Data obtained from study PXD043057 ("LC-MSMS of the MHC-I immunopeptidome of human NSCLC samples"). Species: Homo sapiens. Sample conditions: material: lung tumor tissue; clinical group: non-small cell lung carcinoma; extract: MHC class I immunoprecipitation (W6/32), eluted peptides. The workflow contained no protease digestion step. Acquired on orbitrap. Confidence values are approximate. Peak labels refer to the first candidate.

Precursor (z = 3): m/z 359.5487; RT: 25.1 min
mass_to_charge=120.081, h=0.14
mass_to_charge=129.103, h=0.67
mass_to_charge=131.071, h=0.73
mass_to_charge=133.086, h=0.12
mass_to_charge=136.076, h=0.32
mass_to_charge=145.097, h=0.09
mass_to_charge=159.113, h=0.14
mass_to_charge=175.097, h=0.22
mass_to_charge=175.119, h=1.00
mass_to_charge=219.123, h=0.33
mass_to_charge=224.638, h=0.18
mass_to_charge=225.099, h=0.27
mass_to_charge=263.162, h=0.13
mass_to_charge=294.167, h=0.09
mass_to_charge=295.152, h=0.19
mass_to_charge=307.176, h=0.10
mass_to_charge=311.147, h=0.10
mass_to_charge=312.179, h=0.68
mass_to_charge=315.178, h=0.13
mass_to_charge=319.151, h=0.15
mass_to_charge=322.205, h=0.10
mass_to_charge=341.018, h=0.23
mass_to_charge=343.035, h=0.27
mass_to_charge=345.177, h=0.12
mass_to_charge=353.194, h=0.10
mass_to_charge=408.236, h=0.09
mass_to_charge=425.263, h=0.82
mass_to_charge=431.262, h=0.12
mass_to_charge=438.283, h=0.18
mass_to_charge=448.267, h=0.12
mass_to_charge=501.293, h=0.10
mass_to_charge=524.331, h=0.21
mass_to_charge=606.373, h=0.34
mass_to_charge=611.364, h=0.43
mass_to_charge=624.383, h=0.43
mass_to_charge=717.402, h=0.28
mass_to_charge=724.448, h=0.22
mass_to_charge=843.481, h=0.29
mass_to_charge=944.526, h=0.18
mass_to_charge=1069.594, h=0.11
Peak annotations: 175.119 -> y1; 224.638 -> b4-H2O^2+; 225.099 -> b2; 294.167 -> y2-H2O; 295.152 -> y2-NH3; 312.179 -> y2; 353.194 -> b3; 408.236 -> y3-NH3; 425.263 -> y3; 448.267 -> b4-H2O; 524.331 -> y4; 611.364 -> y5; 724.448 -> y6
Suggested sequence: HSKLSVIHR 0.99
Molecular formula: C47H81N17O12; Precursor mass error: -0.7 ppm; Explained intensity: 42%; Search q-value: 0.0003; Residues the ladder does not order: H1-S2